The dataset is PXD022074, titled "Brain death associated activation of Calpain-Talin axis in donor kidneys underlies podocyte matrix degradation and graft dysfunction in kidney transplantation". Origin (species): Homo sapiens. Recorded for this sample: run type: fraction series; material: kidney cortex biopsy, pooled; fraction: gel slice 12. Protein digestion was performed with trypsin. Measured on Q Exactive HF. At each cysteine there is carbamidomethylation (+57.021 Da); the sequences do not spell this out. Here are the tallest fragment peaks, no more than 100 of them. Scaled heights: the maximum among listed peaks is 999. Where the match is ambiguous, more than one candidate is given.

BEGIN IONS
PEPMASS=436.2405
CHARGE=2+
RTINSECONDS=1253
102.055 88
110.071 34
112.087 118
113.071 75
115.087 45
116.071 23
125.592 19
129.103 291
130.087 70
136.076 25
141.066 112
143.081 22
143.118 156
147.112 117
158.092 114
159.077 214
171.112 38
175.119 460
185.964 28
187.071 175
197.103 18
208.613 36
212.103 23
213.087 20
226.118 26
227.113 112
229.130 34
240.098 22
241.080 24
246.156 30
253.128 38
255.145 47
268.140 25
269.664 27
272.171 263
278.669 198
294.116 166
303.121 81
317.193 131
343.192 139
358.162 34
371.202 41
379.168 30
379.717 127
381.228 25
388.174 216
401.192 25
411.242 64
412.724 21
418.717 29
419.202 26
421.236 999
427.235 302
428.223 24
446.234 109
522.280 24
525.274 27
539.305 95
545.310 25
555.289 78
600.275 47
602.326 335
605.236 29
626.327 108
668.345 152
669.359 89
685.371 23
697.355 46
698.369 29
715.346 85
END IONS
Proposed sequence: [+26.0157]-SRGVEAAR (85%)
PTMs: an acetaldehyde adduct on the N-terminus
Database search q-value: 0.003
Protein: Glucose-6-phosphate isomerase (GPI, P06744)
Protein positions: 74-81
Order not fixed by the main ion series: G3-V4
Peaks accounted for: y1 = 175.12 | y6 = 602.33 | p-H2O 2+ = 427.24 | y3 = 317.19 | y7 2+ = 379.72 | imm(R-NH3) = 112.09 | y1-NH3 = 158.09 | y4 = 446.23 | b6 = 626.33 | imm(E) = 102.06 | b5 = 555.29 | y7-NH3 2+ = 371.20 | b2-NH3 = 253.13 | y2-NH3 = 229.13 | y2 = 246.16 | y4-H2O = 428.22